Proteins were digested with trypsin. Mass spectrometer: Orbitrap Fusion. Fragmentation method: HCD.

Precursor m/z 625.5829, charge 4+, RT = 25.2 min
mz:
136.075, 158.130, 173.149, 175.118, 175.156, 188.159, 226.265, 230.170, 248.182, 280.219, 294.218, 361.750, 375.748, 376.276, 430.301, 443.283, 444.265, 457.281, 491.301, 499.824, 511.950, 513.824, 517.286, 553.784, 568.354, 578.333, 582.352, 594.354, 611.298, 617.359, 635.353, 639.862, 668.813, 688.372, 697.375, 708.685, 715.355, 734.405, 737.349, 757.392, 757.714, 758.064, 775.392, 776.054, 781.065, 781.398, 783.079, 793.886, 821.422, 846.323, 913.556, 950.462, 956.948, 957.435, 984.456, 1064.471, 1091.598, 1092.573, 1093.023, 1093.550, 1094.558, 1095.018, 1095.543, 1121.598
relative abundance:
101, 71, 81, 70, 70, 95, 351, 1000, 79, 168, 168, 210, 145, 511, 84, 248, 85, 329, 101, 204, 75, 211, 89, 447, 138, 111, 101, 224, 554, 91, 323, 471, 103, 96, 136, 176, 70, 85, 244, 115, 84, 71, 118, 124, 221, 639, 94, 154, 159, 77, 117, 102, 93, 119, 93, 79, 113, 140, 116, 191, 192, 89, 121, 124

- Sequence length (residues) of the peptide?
  15 residues.

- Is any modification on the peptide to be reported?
  Yes, the peptide bears a TMT 6/10/11-plex tag on the N-terminus, a TMT 6/10/11-plex tag on K1 and a TMT 6/10/11-plex tag on K15.

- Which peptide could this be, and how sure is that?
  [TMT6plex]-K[TMT6plex]YYLHDDREGEGSDK[TMT6plex], probability 0.99

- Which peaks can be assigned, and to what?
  {"376.276": "y1", "491.301": "y2", "578.333": "y3", "635.353": "y4", "821.422": "y6", "950.462": "y7", "553.784": "y8^2", "611.298": "y9^2", "668.813": "y10^2", "737.349": "y11^2", "793.886": "y12^2", "956.948": "y14^2", "294.218": "b1^2", "375.748": "b2^2", "913.556": "b3", "457.281": "b3^2", "513.824": "b4^2", "582.352": "b5^2", "639.862": "b6^2", "697.375": "b7^2", "517.286": "b8^3", "708.685": "b14^3", "688.372": "b7-H2O^2", "136.075": "immonium Y", "230.170": "intact tag"}